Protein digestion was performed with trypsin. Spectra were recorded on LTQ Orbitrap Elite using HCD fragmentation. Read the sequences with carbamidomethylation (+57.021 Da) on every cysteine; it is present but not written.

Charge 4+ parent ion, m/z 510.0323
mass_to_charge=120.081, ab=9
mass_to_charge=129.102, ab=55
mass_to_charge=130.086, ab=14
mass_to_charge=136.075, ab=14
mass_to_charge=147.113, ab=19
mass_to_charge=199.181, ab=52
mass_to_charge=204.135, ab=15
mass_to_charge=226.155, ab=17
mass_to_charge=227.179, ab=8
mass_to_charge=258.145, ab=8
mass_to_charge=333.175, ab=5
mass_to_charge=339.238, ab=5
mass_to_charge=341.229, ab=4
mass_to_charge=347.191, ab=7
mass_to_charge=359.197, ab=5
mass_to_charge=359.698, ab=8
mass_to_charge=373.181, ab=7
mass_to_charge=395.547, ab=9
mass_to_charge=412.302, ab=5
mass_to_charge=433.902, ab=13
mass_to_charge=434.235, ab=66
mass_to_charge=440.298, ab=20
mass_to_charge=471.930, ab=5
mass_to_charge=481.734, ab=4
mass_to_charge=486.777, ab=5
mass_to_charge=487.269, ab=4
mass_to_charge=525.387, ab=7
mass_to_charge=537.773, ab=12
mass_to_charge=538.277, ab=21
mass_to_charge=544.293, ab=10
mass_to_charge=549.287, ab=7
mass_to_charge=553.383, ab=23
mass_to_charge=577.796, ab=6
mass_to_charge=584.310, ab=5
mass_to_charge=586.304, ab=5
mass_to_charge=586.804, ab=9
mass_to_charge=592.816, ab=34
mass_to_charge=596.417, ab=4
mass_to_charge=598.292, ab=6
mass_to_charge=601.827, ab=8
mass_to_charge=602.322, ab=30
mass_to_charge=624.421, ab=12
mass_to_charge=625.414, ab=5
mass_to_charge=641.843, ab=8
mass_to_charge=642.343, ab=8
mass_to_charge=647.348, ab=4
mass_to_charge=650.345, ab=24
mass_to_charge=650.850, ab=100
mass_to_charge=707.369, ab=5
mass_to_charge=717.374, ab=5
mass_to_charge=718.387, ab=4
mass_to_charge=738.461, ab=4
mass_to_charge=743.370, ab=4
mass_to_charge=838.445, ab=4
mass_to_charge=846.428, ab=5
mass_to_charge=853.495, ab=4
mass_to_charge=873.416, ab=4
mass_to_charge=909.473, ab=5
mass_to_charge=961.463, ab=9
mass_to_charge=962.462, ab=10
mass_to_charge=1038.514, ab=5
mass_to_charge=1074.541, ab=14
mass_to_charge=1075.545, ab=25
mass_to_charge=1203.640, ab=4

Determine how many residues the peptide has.
19 residues in total.

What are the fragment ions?
y1-H2O (129.10); y11^2 (592.82); b5 (553.38); b4 (440.30); y1 (147.11); y1-NH3 (130.09); b6 (624.42); y10^2 (544.29); y11^3 (395.55); y2-H2O (258.15); a5 (525.39); y3 (347.19); a4 (412.30); y9^2 (486.78); y11-NH3^2 (584.31); b7 (738.46); b8 (853.50); b3 (341.23)

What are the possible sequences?
ARIVLANDPDADRLAVAEK [firm, 99%]

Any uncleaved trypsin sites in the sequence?
Count: 2. Location: after R2 and R13.

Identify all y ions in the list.
y1, y3, y9, y10 and y11.